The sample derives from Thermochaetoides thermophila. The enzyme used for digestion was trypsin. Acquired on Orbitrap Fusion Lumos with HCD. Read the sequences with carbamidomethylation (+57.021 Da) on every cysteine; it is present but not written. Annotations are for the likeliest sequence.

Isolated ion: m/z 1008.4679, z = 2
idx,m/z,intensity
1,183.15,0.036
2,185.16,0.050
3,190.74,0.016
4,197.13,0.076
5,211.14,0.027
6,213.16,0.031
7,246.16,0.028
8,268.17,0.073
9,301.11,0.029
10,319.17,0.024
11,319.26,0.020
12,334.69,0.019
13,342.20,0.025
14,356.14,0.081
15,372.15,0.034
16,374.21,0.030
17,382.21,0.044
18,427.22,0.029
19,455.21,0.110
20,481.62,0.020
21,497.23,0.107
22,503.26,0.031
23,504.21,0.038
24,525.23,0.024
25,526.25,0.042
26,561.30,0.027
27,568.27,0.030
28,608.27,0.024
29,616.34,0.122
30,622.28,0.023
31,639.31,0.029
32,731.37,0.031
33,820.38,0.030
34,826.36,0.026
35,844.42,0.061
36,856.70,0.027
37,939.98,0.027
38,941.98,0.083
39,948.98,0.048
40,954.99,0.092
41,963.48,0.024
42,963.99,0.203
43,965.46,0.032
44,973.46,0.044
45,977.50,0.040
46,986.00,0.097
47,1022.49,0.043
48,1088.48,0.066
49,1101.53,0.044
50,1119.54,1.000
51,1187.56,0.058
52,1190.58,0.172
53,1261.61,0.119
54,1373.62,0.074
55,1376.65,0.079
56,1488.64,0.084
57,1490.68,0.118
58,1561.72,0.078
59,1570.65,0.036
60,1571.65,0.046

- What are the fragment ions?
  PV internal at 197.13, y(2) at 246.16, PVA internal at 268.17, AND internal at 301.11, b(3) at 356.14, ANDA internal at 372.15, y(3) at 374.21, PVAN internal at 382.21, a(4) at 427.22, b(4) at 455.21, PVAND internal at 497.23, y(4) at 503.26, PGSFD internal at 504.21, b(5) at 526.25, PVANDA internal at 568.27, y(5) at 616.34, b(6)-18 at 622.28, y(6) at 731.37, b(8) at 826.36, y(8) at 965.46, y(9) at 1022.49, y(10)-18 at 1101.53, y(10) at 1119.54, y(11) at 1190.58, y(12) at 1261.61, y(13) at 1376.65, y(14) at 1490.68, y(15) at 1561.72

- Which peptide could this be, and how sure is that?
  #1 (ac)-SEPVANDAAPGSFDLEQAR, probability 99%

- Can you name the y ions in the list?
  y2, y3, y4, y5, y6, y8, y9, y10, y11, y12, y13, y14 and y15.

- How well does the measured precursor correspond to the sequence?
  theoretical_mz=1008.4689; error=-1.0 ppm.